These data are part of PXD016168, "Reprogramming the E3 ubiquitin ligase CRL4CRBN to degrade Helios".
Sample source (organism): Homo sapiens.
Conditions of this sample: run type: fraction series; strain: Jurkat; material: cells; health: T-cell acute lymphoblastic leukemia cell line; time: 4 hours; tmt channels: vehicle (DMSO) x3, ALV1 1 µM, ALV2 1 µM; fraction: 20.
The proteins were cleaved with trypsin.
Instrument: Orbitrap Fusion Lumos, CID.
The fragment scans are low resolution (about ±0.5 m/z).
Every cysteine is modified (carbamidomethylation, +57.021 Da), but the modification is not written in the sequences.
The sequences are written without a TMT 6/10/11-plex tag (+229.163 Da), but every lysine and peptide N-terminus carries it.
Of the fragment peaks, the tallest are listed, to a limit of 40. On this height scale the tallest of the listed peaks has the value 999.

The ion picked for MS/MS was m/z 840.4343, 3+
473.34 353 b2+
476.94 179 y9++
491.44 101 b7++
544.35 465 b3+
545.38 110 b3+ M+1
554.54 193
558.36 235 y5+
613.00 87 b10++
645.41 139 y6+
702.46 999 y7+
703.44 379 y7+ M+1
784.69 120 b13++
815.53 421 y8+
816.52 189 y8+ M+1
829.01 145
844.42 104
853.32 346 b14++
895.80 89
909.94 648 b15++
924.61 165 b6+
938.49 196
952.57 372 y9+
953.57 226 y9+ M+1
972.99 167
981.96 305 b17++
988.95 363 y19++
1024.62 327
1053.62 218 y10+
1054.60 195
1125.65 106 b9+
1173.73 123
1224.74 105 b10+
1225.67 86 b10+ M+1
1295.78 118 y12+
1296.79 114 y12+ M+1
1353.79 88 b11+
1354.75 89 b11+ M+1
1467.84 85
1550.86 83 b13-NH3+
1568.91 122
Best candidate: QDAPPWGSGVELTHLGSPSAQR - near certain, 99%
Mods: only the fixed ones
Calculated mass: 2518.2767 Da
Error: +1.7 ppm
Explained intensity: 80%
Bond coverage: 13 of 21
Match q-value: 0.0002
Source protein: PH and SEC7 domain-containing protein 4 (PSD4, Q8NDX1)
Residues: 102-123
Species: Homo sapiens
Observed mass: 2518.281 Da
Order not fixed by the main ion series: Q1-D2, P4-W6, S8-G9, P18-R22